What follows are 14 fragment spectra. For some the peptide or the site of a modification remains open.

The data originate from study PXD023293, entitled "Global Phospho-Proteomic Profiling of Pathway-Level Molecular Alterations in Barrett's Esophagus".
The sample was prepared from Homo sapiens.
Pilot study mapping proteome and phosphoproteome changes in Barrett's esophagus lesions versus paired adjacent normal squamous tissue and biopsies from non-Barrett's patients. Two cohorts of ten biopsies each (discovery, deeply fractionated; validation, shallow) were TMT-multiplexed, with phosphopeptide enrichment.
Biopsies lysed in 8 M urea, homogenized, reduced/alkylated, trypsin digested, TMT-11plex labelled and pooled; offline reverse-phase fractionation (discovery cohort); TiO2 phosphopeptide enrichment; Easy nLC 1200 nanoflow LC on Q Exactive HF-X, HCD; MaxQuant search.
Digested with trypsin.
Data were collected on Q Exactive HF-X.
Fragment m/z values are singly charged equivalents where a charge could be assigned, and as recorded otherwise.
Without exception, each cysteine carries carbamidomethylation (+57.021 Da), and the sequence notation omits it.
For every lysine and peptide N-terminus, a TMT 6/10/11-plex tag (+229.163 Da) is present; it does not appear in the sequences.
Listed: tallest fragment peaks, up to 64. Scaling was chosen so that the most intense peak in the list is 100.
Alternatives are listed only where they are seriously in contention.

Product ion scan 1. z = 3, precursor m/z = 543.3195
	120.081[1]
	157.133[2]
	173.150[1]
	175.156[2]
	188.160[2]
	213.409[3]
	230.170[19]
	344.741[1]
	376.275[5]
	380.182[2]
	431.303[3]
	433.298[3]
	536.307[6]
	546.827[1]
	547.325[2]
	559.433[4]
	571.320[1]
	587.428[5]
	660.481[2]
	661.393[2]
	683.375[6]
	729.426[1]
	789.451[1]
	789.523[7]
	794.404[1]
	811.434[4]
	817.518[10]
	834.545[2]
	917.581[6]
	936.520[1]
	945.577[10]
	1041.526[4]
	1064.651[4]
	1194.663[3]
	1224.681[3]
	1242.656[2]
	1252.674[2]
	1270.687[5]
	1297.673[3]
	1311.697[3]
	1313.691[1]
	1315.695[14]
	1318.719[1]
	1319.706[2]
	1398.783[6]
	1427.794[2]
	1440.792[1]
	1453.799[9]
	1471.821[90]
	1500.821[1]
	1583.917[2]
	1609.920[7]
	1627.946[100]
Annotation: 120.081: F immonium | 230.170: cleaved tag | 344.741: b2 2+ | 376.275: y1 | 536.307: y2 | 546.827: b5 2+ | 547.325: b5 2+ iso1 | 559.433: a1 | 587.428: b1 | 660.481: a2 | 683.375: y3 | 789.523: a3 | 794.404: y4-NH3 | 811.434: y4 | 817.518: b3 | 917.581: a4 | 945.577: b4 | 1041.526: y6 | 1224.681: a6 | 1252.674: b6 | 1627.946: prec
Putative IDs:
1. KTEQFCK [99%]
Modified residues: only the fixed ones | Mass error: -0.3 ppm | Measured neutral mass: 1626.937 Da

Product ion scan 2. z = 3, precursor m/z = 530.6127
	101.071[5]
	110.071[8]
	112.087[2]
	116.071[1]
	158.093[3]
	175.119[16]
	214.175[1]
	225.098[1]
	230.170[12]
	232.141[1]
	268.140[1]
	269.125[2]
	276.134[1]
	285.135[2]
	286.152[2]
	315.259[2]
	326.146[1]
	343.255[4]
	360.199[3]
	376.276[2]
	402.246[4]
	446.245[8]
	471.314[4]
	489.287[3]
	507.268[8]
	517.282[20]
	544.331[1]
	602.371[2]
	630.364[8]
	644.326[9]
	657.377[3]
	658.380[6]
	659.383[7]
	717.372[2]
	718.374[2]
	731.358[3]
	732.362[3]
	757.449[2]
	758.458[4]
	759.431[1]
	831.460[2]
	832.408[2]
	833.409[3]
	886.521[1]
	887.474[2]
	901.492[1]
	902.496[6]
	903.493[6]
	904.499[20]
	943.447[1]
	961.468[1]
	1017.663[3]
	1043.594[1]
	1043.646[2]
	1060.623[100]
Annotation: 101.071: Q immonium | 110.071: H immonium | 112.087: R-NH3 immonium | 158.093: y1-NH3 | 175.119: y1 | 230.170: cleaved tag | 232.141: y2 | 326.146: int TSH | 360.199: y3 | 446.245: b2 | 489.287: a3 | 507.268: y4 | 517.282: b3 | 602.371: a4 | 630.364: b4 | 644.326: y5 | 731.358: y6 | 832.408: y7 | 943.447: y8-NH3
Putative IDs:
1. SEAIQTSHFQGR [99%]
Modified residues: only the fixed ones | Mass error: +0.1 ppm | Measured neutral mass: 1588.816 Da

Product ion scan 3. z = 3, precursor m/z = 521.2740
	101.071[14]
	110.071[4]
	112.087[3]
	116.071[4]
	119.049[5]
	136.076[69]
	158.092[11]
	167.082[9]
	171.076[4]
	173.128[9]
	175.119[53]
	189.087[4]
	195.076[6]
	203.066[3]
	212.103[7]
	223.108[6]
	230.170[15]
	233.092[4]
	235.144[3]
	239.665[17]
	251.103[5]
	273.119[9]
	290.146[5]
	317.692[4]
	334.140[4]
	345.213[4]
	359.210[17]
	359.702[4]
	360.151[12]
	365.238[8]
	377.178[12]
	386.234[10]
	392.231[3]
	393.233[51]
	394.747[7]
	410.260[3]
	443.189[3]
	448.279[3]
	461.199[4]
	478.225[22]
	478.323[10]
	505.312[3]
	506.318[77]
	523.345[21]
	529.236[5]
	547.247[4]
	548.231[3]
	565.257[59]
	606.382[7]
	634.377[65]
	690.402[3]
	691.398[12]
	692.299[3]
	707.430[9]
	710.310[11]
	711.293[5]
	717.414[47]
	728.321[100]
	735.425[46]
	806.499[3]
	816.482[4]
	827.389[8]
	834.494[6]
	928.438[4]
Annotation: 101.071: Q immonium | 112.087: R-NH3 immonium | 136.076: Y immonium | 158.092: y1-NH3 | 171.076: int ST-H2O | 175.119: y1 | 189.087: int ST | 203.066: int SD | 223.108: int YS-CO | 230.170: cleaved tag | 233.092: int YS-H2O | 251.103: int YS | 273.119: y2-NH3 | 290.146: y2 | 360.151: y3-NH3 | 365.238: a1 | 377.178: y3 | 393.233: b1 | 461.199: y4-NH3 | 478.225: y4 | 478.323: a2 | 506.318: b2 | 547.247: y5-H2O | 548.231: y5-NH3 | 565.257: y5 | 606.382: a3 | 634.377: b3 | 707.430: a4 | 710.310: y6-H2O | 711.293: y6-NH3 | 717.414: b4-H2O | 728.321: y6 | 735.425: b4 | 806.499: a5 | 816.482: b5-H2O | 827.389: y7 | 834.494: b5 | 928.438: y8
Putative IDs:
1. YIQTVYSTSDR [99%]
Modified residues: only the fixed ones | Mass error: +1.0 ppm | Measured neutral mass: 1560.800 Da

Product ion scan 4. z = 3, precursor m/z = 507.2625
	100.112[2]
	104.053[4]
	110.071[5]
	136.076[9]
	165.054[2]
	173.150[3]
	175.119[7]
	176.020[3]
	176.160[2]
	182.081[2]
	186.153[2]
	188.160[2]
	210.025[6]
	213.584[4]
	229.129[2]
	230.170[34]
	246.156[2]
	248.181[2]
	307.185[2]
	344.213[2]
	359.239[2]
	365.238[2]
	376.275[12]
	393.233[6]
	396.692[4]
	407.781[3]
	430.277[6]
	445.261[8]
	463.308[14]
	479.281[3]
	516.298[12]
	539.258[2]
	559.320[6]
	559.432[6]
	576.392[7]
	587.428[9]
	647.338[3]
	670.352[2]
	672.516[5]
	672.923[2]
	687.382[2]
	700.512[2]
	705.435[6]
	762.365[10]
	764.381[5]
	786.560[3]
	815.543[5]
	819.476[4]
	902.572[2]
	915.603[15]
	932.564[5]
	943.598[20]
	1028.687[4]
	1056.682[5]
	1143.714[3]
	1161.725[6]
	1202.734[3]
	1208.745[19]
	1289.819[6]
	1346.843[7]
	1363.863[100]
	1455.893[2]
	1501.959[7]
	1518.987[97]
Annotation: 104.053: M immonium | 175.119: y1 | 229.129: y2-NH3 | 230.170: cleaved tag | 246.156: y2 | 344.213: b1 | 359.239: y3 | 430.277: y4 | 445.261: b2 | 516.298: b3 | 559.320: y5 | 647.338: b4 | 670.352: y6-NH3 | 687.382: y6 | 762.365: b5
Putative IDs:
1. NTAMDAQEALAR [90%]
Modified residues: only the fixed ones | Mass error: -0.4 ppm | Measured neutral mass: 1518.766 Da

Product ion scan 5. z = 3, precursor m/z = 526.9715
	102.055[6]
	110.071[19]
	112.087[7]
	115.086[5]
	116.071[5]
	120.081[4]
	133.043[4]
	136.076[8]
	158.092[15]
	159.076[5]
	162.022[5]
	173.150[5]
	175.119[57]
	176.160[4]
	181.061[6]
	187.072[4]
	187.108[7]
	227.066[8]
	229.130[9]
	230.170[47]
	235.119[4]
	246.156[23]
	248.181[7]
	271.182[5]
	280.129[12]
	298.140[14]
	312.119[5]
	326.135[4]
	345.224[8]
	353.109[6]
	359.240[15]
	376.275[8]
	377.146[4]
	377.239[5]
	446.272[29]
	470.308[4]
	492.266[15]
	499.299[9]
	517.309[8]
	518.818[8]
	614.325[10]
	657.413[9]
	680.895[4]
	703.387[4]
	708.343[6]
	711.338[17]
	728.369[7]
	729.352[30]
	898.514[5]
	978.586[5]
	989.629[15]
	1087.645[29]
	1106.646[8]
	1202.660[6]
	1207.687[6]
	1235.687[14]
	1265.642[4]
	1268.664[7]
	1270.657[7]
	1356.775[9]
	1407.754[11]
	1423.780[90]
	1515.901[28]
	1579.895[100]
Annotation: 102.055: E immonium | 112.087: R-NH3 immonium | 120.081: F immonium | 158.092: y1-NH3 | 175.119: y1 | 230.170: cleaved tag | 345.224: y3 | 377.239: b1 | 492.266: b2 | 1087.645: y7 | 1202.660: y8
Putative IDs:
1. FDQKQELGR [95%]
Modified residues: only the fixed ones | Mass error: -0.3 ppm | Measured neutral mass: 1577.893 Da

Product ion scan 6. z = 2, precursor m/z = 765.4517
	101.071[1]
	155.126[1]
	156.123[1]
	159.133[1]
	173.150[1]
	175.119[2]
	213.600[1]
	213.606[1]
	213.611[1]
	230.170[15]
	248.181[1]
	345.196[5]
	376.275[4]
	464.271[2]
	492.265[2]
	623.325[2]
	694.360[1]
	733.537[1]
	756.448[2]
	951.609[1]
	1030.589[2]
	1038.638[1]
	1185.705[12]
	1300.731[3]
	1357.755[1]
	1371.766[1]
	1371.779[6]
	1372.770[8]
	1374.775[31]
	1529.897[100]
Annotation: 230.170: cleaved tag | 345.196: b1 | 376.275: y1 | 464.271: a2 | 492.265: b2 | 733.537: y2 | 756.448: prec-H2O 2+ | 951.609: y4 | 1038.638: y5 | 1185.705: y6 | 1529.897: prec
Putative IDs:
1. DFSSMKK [90%]
Modified residues: only the fixed ones | Mass error: -0.2 ppm | Measured neutral mass: 1528.889 Da

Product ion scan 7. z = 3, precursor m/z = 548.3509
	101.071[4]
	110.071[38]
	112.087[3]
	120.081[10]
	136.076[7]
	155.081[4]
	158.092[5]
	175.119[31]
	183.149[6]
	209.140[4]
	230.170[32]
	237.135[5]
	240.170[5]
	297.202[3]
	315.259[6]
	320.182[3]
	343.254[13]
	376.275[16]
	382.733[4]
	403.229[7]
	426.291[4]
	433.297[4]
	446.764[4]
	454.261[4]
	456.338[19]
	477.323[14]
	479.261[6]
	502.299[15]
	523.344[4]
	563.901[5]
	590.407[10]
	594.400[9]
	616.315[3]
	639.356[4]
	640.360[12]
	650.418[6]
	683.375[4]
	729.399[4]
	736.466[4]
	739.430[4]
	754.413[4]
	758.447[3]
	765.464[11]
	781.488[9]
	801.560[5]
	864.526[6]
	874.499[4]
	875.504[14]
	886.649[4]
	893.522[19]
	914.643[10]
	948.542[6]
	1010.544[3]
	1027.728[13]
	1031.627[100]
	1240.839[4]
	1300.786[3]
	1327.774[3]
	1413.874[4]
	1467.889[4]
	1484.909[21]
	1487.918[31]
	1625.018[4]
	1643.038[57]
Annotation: 112.087: R-NH3 immonium | 158.092: y1-NH3 | 175.119: y1 | 230.170: cleaved tag | 315.259: a1 | 343.254: b1 | 563.901: b6 2+ | 616.315: y5 | 729.399: y6 | 801.560: b3 | 886.649: a4 | 914.643: b4 | 1027.728: b5 | 1240.839: b7 | 1300.786: y9 | 1643.038: prec
Putative IDs:
1. LKTLLVNNNR [99%]
Modified residues: only the fixed ones | Mass error: +0.8 ppm | Measured neutral mass: 1642.031 Da

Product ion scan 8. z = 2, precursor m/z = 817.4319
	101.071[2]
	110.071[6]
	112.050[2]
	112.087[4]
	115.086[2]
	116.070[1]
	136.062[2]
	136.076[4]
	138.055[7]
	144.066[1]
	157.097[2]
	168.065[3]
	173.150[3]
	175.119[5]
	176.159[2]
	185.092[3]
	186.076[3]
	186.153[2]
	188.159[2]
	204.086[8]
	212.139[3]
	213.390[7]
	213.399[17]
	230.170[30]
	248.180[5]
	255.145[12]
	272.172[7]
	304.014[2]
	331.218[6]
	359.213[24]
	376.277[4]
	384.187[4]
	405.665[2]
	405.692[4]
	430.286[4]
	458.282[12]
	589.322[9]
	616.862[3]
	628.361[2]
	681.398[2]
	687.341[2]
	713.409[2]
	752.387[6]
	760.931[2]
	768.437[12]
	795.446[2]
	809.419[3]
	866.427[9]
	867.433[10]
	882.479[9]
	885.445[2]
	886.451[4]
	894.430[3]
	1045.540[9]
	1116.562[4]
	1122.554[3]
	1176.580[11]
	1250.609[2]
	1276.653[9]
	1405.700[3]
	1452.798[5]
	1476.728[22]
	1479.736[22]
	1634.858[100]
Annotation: 101.071: Q immonium | 112.087: R-NH3 immonium | 136.076: Y immonium | 175.119: y1 | 230.170: cleaved tag | 255.145: y2-NH3 | 272.172: y2 | 331.218: a1 | 359.213: b1 | 384.187: int PSAQ | 430.286: a2 | 458.282: b2 | 589.322: b3 | 752.387: b4 | 768.437: y7 | 866.427: b5 | 867.433: b5 iso1 | 882.479: y8 | 1045.540: y9 | 1176.580: y10
Putative IDs:
1. EVMYNPSAQLPR [99%]
Modified residues: only the fixed ones | Mass error: -0.3 ppm | Measured neutral mass: 1632.849 Da

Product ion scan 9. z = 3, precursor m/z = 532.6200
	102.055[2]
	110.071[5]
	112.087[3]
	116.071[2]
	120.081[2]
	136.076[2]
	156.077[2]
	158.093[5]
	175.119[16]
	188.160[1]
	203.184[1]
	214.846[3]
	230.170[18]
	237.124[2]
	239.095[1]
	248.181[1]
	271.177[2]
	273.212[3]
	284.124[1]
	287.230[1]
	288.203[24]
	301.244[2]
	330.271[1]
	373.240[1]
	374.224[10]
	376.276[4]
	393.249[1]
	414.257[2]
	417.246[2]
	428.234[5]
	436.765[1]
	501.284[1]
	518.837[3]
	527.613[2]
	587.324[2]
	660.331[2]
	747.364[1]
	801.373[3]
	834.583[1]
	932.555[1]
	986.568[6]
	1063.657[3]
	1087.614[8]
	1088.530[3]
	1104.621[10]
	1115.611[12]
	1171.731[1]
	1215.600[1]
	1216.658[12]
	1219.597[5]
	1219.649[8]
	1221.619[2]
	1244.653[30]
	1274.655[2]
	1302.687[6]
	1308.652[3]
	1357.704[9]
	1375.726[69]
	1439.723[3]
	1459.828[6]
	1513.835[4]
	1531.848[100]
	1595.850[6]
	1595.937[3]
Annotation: 102.055: E immonium | 112.087: R-NH3 immonium | 158.093: y1-NH3 | 175.119: y1 | 230.170: cleaved tag | 271.177: y2-NH3 | 288.203: y2 | 417.246: y3 | 428.234: b2-CH4SO | 660.331: y5 | 747.364: y6 | 986.568: b5-CH4SO | 1104.621: y7 | 1115.611: b6-CH4SO | 1219.649: y8 | 1244.653: b7-CH4SO | 1308.652: b7 | 1595.850: prec
Putative IDs:
1. M[Oxidation]DKSNEELR [99%]
Modified residues: oxidation on M1 | Mass error: -0.6 ppm | Measured neutral mass: 1594.838 Da

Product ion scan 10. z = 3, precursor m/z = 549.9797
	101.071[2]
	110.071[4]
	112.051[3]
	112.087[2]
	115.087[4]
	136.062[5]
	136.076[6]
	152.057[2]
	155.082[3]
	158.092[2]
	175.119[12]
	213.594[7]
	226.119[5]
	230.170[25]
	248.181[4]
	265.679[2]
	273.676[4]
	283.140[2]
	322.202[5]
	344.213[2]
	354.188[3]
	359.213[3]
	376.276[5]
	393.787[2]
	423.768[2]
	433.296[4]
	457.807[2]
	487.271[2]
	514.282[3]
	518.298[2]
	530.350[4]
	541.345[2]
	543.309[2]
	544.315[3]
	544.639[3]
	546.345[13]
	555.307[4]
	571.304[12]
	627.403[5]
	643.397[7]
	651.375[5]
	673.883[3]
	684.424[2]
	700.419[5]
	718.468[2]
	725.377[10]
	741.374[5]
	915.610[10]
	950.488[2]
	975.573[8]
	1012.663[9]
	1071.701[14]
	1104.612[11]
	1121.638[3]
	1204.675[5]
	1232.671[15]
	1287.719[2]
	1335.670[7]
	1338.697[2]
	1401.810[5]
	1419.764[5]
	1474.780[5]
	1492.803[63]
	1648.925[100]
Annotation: 101.071: Q immonium | 112.087: R-NH3 immonium | 158.092: y1-NH3 | 175.119: y1 | 230.170: cleaved tag | 423.768: b3 2+ | 544.315: y4 | 718.468: b2 | 975.573: b4 | 1104.612: b5 | 1204.675: a6 | 1232.671: b6 | 1287.719: y8
Putative IDs:
1. MKQEEQLQR [90%]
Modified residues: only the fixed ones | Mass error: -0.4 ppm | Measured neutral mass: 1646.917 Da

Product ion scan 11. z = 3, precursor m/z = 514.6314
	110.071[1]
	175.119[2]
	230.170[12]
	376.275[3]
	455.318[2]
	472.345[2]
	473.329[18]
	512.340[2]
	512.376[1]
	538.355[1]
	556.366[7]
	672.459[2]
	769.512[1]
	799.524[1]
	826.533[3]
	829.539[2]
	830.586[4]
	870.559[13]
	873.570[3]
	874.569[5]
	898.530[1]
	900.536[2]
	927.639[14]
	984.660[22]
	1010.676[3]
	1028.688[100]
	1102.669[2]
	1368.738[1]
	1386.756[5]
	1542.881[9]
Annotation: 110.071: H immonium | 175.119: y1 | 230.170: cleaved tag
Putative IDs:
1. SEANIKHER [60%]
Measured neutral mass: 1540.872 Da

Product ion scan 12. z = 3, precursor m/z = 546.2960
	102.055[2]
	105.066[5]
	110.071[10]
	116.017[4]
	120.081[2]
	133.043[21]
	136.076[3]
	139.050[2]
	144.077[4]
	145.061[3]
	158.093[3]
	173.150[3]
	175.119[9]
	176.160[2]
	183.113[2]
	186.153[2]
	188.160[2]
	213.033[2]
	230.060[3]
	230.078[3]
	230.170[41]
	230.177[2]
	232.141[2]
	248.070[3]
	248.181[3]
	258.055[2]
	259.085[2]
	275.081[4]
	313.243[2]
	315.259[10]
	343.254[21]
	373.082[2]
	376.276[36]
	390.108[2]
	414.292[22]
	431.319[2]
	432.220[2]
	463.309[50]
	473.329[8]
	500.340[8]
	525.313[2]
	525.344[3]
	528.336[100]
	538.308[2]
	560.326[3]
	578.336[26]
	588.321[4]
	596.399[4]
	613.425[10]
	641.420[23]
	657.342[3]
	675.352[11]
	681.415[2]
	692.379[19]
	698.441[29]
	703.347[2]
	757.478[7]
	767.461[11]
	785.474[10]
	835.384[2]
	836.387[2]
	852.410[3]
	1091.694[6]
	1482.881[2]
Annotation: 133.043: C(cam) immonium | 145.061: int GS | 230.060: int SC-H2O | 230.078: int ND | 230.170: cleaved tag | 248.070: int SC | 275.081: int CN | 315.259: a1 | 343.254: b1 | 376.276: y1 | 390.108: int CND | 414.292: b2 | 463.309: y2 | 500.340: a3 | 528.336: b3 | 560.326: y3-H2O | 578.336: y3 | 613.425: a4 | 641.420: b4 | 675.352: y4-NH3 | 681.415: b5-NH3 | 692.379: y4 | 698.441: b5 | 757.478: a6 | 767.461: b6-H2O | 785.474: b6 | 835.384: y5-NH3 | 852.410: y5
Putative IDs:
1. IANLGSCNDSK [99%]
Modified residues: only the fixed ones | Mass error: +0.3 ppm | Measured neutral mass: 1635.866 Da

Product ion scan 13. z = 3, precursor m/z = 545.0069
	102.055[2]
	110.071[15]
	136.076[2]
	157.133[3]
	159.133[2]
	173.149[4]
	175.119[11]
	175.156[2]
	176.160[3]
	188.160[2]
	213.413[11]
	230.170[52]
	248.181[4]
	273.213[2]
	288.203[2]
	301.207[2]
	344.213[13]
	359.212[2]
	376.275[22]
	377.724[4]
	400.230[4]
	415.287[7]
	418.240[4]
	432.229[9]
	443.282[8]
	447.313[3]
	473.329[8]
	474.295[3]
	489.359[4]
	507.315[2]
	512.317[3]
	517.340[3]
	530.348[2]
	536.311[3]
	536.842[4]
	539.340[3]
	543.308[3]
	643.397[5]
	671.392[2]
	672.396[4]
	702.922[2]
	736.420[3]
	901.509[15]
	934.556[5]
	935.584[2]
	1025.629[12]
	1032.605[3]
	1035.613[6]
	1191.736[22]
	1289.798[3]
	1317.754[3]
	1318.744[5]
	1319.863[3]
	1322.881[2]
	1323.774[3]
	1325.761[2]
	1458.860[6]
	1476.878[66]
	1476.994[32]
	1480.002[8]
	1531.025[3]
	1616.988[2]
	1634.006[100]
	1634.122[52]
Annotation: 230.170: cleaved tag | 344.213: b1 | 376.275: y1 | 415.287: a2 | 443.282: b2 | 507.315: y2 | 736.420: y4 | 1289.798: y7
Putative IDs:
1. NVPKTQMK [90%]
Modified residues: only the fixed ones | Mass error: -0.8 ppm | Measured neutral mass: 1631.999 Da

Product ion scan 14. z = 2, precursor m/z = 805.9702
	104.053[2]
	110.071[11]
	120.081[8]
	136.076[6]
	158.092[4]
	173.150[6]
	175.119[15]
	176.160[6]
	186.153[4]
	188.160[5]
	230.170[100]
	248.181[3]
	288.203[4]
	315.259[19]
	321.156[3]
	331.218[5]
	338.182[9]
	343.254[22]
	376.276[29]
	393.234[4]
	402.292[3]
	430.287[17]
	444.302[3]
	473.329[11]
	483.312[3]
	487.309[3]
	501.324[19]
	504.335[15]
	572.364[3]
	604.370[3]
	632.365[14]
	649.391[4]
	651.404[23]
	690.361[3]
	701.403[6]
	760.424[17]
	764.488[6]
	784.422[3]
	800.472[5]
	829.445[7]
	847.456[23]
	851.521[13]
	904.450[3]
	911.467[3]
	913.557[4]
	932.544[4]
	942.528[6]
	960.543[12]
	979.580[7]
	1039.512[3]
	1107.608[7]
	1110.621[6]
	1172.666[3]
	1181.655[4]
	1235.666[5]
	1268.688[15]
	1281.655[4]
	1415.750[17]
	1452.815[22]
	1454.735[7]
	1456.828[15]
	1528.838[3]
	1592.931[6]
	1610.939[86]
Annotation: 104.053: M immonium | 120.081: F immonium | 230.170: cleaved tag | 315.259: a1 | 343.254: b1 | 376.276: y1 | 402.292: a2 | 430.287: b2 | 473.329: a3 | 483.312: b3-H2O | 487.309: y2-NH3 | 501.324: b3 | 504.335: y2 | 604.370: a4 | 632.365: b4 | 651.404: y3 | 760.424: b5 | 764.488: y4 | 829.445: b6-H2O | 847.456: b6 | 851.521: y5 | 932.544: a7 | 942.528: b7-H2O | 960.543: b7 | 979.580: y6 | 1107.608: b8 | 1110.621: y7 | 1181.655: y8 | 1235.666: b9 | 1268.688: y9 | 1610.939: prec
Putative IDs:
1. ISAMQSIFQK [99%]
Modified residues: only the fixed ones | Mass error: -0.6 ppm | Measured neutral mass: 1609.926 Da